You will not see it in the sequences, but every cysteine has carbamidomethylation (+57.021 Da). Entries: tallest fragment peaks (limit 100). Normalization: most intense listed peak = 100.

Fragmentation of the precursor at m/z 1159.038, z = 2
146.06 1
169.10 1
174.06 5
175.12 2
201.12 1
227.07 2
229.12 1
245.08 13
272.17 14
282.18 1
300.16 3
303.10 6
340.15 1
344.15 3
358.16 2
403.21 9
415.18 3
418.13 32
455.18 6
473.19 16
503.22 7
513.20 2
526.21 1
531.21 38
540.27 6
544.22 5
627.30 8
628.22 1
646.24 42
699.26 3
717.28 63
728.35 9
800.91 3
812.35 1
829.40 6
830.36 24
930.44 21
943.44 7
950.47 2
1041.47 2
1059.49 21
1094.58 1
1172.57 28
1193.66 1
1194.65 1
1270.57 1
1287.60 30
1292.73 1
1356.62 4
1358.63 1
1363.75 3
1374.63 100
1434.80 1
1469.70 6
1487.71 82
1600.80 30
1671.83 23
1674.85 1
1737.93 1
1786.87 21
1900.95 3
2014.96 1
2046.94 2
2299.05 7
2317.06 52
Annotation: 175.12 (y1), 272.17 (y2), 403.21 (y3), 540.27 (y4), 627.30 (y5), 728.35 (y6), 829.40 (y7), 930.44 (y8), 1059.49 (y9), 1172.57 (y10), 1287.60 (y11), 1374.63 (y12), 1487.71 (y13), 1600.80 (y14), 800.91 (y14++), 1671.83 (y15), 1786.87 (y16), 950.47 (y17++), 2014.96 (y18), 174.06 (b1), 303.10 (b2), 418.13 (b3), 531.21 (b4), 646.24 (b5), 717.28 (b6), 830.36 (b7), 943.44 (b8), 1041.47 (y9-H2O), 1270.57 (y11-NH3), 1356.62 (y12-H2O), 1469.70 (y13-H2O), 513.20 (b4-H2O), 699.26 (b6-H2O), 812.35 (b7-H2O), 146.06 (a1), 503.22 (a4), 2317.06 (precursor), 201.12 (internal-LS), 227.07 (internal-ED-H2O), 229.12 (internal-DL), 245.08 (internal-ED), 300.16 (internal-LDA), 340.15 (internal-EDL-H2O), 344.15 (internal-DLD), 358.16 (internal-EDL), 415.18 (internal-DLDA), 473.19 (internal-EDLD)
Call: (ac)-MEDLDALLSDLETTTSHMPR
Probability: 0.99
Chemical formula: C96H157N25O37S2; Calculated mass: 2316.0614 Da; Matched intensity: 95%; From protein: Transforming growth factor beta-1-induced transcript 1 protein (TGFB1I1, O43294); Taxon: Homo sapiens

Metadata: Sample organism: Homo sapiens. FFPE kidney sections on PEN slides, deparaffinized; glomeruli laser-microdissected; proteins extracted by heating at 98°C in Tris/zwittergent, reduced with TCEP, alkylated with iodoacetamide, digested with trypsin/LysC; label-free LC-MS/MS on Q Exactive. Sample conditions: material: kidney glomeruli (laser-microdissected, FFPE biopsy); clinical group: membranous nephropathy. Proteins were cut into peptides with trypsin. Spectra from Q Exactive.